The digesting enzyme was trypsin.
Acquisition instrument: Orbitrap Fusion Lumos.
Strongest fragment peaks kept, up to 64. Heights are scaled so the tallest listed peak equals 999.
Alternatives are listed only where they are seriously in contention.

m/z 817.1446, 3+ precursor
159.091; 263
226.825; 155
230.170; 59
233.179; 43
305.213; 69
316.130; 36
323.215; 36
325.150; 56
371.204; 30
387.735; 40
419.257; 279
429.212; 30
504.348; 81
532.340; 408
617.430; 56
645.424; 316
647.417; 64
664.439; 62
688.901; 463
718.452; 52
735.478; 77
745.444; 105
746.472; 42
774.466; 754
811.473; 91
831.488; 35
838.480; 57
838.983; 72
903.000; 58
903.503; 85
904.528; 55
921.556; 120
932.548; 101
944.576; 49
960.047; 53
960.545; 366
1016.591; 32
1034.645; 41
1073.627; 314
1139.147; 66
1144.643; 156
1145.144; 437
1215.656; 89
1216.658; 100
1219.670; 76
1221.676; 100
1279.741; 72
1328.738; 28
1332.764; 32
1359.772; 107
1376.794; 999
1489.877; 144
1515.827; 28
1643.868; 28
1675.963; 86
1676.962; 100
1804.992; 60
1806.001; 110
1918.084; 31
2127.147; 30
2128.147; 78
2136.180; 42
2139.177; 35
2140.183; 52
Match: [+304.2071]-NLIEWLPGSTIWAGK[+304.2071]R, probability 99%
Mods: a TMTpro tag on the N-terminus and a TMTpro tag on K15
Calculated monoisotopic mass: 2448.4138 Da
Intensity explained: 76%
Neutral mass: 2448.412 Da
Order not fixed by the main ion series: G8-T10, G14-R16
Ion assignments: 159.091 (imm(W)) | 305.213 (whole tag) | 316.130 (internal-EW) | 371.204 (internal-IWA) | 419.257 (b1+) | 429.212 (internal-IEW) | 504.348 (a2+) | 532.340 (b2+) | 617.430 (a3+) | 645.424 (b3+) | 647.417 (y3-NH3+) | 664.439 (y3+) | 688.901 (y10++) | 718.452 (y4-NH3+) | 735.478 (y4+) | 745.444 (y11++) | 746.472 (a4+) | 774.466 (b4+) | 811.473 (prec-NH3+++) | 838.480 (y12++) | 838.983 (y12++ 13C) | 903.000 (y13++) | 903.503 (y13++ 13C) | 904.528 (y5-NH3+) | 921.556 (y5+) | 932.548 (a5+) | 960.545 (b5+) | 1034.645 (y6+) | 1073.627 (b6+) | 1279.741 (y9+) | 1359.772 (y10-NH3+) | 1376.794 (y10+) | 1489.877 (y11+) | 1675.963 (y12+) | 1676.962 (y12+ 13C) | 1804.992 (y13+) | 1806.001 (y13+ 13C) | 1918.084 (y14+)